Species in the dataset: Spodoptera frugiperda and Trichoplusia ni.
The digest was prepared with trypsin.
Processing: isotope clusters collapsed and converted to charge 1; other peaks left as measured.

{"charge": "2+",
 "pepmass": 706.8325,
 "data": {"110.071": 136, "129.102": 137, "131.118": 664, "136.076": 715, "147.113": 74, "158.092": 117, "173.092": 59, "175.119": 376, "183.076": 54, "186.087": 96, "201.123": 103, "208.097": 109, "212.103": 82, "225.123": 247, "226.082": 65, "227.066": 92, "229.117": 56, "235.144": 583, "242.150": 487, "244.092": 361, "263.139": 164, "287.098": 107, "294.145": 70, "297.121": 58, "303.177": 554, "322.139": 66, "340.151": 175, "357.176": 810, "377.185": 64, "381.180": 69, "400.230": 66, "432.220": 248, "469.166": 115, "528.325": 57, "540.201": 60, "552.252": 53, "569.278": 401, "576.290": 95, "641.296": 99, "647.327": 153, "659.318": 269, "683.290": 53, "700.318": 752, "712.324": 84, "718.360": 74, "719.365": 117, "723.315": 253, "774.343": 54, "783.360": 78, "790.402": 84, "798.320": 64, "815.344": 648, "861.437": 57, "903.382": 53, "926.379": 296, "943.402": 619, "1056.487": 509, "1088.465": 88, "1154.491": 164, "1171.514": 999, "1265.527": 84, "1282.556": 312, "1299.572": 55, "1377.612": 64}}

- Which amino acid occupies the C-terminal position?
  Arginine (R).

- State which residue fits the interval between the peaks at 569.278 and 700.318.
  The spacing of 131.040 matches methionine (M), whose residue mass is 131.040.

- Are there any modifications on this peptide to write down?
  No, there is none to report.

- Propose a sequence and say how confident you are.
  LQDLQDMHEQR
Confidence: very high

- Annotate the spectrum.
  immonium H 110.071, y(1)-NH3 158.092, y(1) 175.119, DL-CO internal 201.123, b(2)-NH3 225.123, DL internal 229.117, b(2) 242.150, QD internal 244.092, y(2) 303.177, b(3)-NH3 340.151, b(3) 357.176, y(3) 432.220, y(4)-NH3 552.252, y(4) 569.278, y(5)-NH3 683.290, y(5) 700.318, y(6)-NH3 798.320, y(6) 815.344, y(7)-NH3 926.379, y(7) 943.402, y(8) 1056.487, y(9)-NH3 1154.491, y(9) 1171.514, y(10)-NH3 1282.556, y(10) 1299.572

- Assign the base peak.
  m/z: 1171.514 | Ion: y(9) | Description: the last 9 residues (DLQDMHEQR), charge 1+